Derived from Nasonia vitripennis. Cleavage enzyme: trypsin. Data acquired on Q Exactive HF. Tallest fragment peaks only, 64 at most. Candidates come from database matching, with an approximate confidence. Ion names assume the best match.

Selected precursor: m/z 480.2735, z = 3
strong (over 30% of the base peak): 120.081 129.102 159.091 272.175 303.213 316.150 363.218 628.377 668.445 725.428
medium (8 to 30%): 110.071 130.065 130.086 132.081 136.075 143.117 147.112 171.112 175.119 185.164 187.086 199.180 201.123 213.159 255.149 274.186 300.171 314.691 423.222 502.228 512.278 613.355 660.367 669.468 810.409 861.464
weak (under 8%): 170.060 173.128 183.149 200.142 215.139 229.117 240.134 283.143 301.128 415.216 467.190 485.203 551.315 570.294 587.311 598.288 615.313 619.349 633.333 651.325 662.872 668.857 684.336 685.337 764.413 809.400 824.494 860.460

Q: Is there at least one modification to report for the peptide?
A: Nope.

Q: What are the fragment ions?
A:
159.091,imm(W)
175.119,y1
272.175,a2
300.171,b2
303.213,y2
314.691,y5^2
316.150,internal ISD
363.218,y6^2
415.216,internal SDIV
423.222,internal PPID
502.228,b4
551.315,internal PPIDK
615.313,b5
628.377,y5
725.428,y6
824.494,y7

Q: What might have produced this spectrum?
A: WISDIVPPIDKR
Posterior probability: 99%

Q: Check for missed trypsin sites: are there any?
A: 1, located after K11.